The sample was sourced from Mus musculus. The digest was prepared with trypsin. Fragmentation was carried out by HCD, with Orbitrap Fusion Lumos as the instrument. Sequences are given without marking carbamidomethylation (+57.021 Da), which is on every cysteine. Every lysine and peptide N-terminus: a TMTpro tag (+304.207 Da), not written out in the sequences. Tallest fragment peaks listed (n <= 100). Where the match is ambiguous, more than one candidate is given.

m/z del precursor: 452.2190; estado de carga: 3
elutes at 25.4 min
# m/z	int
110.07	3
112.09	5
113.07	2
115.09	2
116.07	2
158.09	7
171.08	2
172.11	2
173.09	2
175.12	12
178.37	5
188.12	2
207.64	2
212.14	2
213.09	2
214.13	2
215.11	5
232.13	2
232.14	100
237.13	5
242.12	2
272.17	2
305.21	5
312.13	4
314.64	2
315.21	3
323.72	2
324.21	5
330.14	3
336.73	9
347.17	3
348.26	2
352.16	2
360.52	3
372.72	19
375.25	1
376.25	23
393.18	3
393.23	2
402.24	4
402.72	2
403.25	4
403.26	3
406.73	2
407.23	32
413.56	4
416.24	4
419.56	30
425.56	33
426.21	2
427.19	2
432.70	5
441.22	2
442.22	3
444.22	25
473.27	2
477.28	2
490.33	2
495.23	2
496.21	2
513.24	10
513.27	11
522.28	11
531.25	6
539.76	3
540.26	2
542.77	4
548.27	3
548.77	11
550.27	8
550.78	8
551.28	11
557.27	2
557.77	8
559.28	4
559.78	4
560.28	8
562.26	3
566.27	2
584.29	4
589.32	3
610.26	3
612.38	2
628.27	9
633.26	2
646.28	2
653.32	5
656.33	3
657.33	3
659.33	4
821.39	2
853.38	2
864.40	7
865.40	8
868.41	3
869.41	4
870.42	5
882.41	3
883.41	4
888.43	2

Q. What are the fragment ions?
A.
- 175.12: y1
- 232.14: y2
- 347.17: y3
- 444.22: y4
- 376.25: b1
- 315.21: b3^2+
- 372.72: b4^2+
- 562.26: b7^2+
- 158.09: y1-NH3
- 214.13: y2-H2O
- 215.11: y2-NH3
- 330.14: y3-NH3
- 426.21: y4-H2O
- 427.19: y4-NH3
- 513.24: y5-H3PO4
- 628.27: y6-H3PO4
- 314.64: y6-H3PO4^2+
- 441.22: y8-H3PO4^2+
- 612.38: b3-NH3
- 407.23: b5-H3PO4^2+
- 513.27: b7-H3PO4^2+
- 348.26: a1
- 419.56: precursor-H3PO4^3+
- 213.09: internal PD
- 112.09: immonium R-NH3
- 305.21: intact tag

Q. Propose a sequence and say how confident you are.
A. APRDS[Phospho]PDGR
Certainty: 0.99

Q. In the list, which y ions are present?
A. y1, y2, y3 and y4.

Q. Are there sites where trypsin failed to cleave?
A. The missed-cleavage count is 1, with no cut after R3.

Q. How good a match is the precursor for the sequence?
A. By calculation the m/z is 452.2194, which means an error of -0.8 ppm.